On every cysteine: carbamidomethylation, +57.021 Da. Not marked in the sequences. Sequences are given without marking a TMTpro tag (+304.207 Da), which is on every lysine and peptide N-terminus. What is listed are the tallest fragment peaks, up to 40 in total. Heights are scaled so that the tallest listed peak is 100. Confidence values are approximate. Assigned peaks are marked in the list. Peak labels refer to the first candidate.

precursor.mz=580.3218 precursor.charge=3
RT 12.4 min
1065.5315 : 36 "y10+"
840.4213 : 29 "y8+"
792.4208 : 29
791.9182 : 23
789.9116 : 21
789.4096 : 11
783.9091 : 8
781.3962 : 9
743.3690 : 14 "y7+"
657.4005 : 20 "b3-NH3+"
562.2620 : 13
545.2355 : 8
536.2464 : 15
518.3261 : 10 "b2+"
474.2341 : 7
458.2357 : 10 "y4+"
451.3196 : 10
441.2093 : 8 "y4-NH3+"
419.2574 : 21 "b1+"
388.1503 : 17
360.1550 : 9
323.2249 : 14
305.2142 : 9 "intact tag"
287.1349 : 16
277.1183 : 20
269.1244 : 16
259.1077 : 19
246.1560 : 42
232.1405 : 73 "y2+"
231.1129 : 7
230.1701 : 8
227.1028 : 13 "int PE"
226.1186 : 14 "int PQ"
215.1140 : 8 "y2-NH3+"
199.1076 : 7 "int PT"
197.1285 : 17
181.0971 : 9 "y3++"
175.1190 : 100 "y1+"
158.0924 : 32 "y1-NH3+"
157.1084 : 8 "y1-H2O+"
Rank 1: NVRPQPPTSPEGR, probability 99%
Chemical formula: C68[13C]7H124N22[15N]2O23
Precursor error: -0.6 ppm
Protein: Utrophin (Utrn, G3V7L1)
Position in protein: 1397-1409
Precursor neutral mass: 1737.944 Da

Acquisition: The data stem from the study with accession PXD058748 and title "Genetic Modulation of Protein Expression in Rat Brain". organism=Rattus norvegicus. The sample: material: whole brain. Digestion: trypsin. Acquisition details: instrument Orbitrap Fusion, fragmentation HCD.